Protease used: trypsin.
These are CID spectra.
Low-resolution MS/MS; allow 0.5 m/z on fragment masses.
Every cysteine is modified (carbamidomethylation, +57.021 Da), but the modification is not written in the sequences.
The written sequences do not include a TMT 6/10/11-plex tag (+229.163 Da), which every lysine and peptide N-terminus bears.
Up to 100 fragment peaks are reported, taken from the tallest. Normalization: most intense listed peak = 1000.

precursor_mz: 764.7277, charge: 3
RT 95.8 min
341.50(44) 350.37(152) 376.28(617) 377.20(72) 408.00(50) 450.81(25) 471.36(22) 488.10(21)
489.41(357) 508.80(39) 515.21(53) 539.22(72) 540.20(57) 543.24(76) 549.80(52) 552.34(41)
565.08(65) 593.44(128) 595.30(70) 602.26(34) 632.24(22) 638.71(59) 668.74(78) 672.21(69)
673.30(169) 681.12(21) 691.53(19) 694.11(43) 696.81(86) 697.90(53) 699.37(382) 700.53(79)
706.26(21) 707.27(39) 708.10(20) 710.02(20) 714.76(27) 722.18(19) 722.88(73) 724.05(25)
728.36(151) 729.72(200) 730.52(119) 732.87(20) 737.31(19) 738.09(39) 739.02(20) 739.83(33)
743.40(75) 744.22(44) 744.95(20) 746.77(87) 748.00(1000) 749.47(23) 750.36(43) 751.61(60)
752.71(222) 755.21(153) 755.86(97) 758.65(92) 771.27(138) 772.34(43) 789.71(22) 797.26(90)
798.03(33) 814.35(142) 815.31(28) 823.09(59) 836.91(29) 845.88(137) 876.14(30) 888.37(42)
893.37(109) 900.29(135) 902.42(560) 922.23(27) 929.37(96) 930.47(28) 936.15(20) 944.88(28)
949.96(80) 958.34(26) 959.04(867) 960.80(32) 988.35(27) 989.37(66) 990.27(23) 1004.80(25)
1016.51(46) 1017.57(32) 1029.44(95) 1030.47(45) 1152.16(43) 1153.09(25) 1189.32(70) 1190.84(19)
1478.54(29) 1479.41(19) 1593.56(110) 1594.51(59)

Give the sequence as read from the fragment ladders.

Precursor neutral mass is 2291.161 Da (m/z 764.7277, charge state 3+).

Series: y; read from: C-terminus; start: water plus a proton (19.018):
y1 376.28: +357.26 = K(+229.16)
y2 489.41: +113.13 = L/I
y3 602.26: +112.85 = L/I
y4 699.37: +97.11 = P
y5 814.35: +114.98 = D
y6 929.37: +115.02 = D
y7 1016.51: +87.14 = S
Last y ion to whole peptide (MH+): 1275.66 = residues left unassigned

b ions, from the N-terminus, starting at a proton (1.007):
b? 543.24: +542.23 = residues left unassigned
b? 672.21: +128.97 = E
b? 771.27: +99.06 = V
b? 900.29: +129.02 = E
b? 1029.44: +129.15 = E
b? 1189.32: +159.88 = C(+57.02)
b? 1478.54: +289.22 = tentatively C(+57.02) + E, order unknown
b? 1593.56: +115.02 = D

Across the two ladders, b 1189.32 to the complement of y 1016.51: 87.35 = S

Putting the steps together: <542.23>EVEECSSDDPLLK. This is not a full sequence. Leu and Ile weigh the same, so both are written L.

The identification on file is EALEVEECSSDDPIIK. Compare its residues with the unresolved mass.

[TMT6plex]-EAL accounts for the 542.23 gap (calc. 542.327).
The peptide's calculated mass is 2291.161 Da.

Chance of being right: 99%
Peak identities:
  350.37 y_4^2
  376.28 y_1
  377.20 y_1 M+1
  489.41 y_2
  543.24 b_3
  552.34 y_8^2
  595.30 b_8^2
  602.26 y_3
  632.24 y_9^2
  638.71 b_9^2
  672.21 b_4
  673.30 b_10-18^2
  696.81 y_10^2
  699.37 y_4
  700.53 y_4 M+1
  739.83 b_11^2
  752.71 y_11-17^2 or y_11-18^2
  758.65 prec-18^3
  771.27 b_5
  772.34 b_5 M+1
  797.26 b_12^2
  814.35 y_5
  815.31 y_5 M+1
  845.88 b_13^2
  893.37 b_14-18^2
  900.29 b_6
  902.42 b_14^2
  929.37 y_6
  930.47 y_6 M+1
  959.04 b_15^2
  1016.51 y_7
  1017.57 y_7 M+1
  1029.44 b_7
  1030.47 b_7 M+1
  1189.32 b_8
  1478.54 b_11
  1479.41 b_11 M+1
  1593.56 b_12
  1594.51 b_12 M+1